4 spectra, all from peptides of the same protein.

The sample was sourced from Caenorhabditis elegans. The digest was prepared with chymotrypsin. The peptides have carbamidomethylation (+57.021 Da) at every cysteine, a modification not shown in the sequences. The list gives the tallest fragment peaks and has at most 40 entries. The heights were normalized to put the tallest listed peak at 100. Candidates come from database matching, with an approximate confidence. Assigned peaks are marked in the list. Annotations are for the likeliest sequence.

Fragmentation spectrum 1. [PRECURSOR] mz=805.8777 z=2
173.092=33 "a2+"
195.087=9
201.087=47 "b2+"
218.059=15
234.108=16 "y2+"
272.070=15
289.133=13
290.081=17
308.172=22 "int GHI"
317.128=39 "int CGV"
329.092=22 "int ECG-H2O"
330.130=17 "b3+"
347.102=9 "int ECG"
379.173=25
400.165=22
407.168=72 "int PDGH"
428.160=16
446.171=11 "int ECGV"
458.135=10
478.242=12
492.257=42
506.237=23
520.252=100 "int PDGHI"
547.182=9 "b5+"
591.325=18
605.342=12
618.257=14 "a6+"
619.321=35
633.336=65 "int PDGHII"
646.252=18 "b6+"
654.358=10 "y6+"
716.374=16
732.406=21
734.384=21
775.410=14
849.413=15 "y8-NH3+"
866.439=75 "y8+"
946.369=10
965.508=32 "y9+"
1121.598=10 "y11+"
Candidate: AEECGVVPDGHIITN, probability 99%

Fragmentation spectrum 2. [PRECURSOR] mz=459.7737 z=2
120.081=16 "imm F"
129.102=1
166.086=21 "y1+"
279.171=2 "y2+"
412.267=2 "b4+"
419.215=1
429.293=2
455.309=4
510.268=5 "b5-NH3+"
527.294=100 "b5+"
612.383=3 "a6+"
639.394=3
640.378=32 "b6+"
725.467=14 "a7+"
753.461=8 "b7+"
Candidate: RAIADILF, probability 99%

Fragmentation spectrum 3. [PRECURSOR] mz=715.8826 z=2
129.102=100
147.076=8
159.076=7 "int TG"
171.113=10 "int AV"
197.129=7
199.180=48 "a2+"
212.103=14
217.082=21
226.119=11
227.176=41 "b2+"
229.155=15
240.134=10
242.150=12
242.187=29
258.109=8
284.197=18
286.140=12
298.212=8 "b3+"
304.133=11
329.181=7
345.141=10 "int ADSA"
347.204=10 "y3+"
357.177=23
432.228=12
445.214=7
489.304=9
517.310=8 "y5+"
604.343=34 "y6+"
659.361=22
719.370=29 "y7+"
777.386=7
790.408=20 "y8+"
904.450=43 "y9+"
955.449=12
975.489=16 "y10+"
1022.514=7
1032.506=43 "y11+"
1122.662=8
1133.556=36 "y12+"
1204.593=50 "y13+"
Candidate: LLATGANADSAVRAT, probability 99%

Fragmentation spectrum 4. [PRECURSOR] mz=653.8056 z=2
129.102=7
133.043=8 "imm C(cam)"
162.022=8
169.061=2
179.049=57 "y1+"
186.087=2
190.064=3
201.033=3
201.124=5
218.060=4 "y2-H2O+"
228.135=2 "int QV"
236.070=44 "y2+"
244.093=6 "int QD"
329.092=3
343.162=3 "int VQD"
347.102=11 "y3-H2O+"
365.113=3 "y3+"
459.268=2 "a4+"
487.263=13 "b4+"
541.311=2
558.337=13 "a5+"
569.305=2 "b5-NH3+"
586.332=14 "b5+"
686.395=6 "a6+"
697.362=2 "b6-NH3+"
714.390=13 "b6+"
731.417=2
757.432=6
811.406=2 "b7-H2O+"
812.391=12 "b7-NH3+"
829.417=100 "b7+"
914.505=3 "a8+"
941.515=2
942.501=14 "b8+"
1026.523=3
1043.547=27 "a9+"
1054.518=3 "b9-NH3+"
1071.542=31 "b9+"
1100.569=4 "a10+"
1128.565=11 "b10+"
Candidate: RTTQVQDIEGC, probability 99%

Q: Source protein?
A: Peptidase M16 N-terminal domain-containing protein (ucr-2.3, Q9TZ33).

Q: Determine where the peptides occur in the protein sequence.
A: AEECGVVPDGHIITN (216-230), LLATGANADSAVRAT (322-336), RTTQVQDIEGC (341-351), RAIADILF (354-361).

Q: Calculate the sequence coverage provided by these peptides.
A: Coverage: 49 of 427 residues, 11%.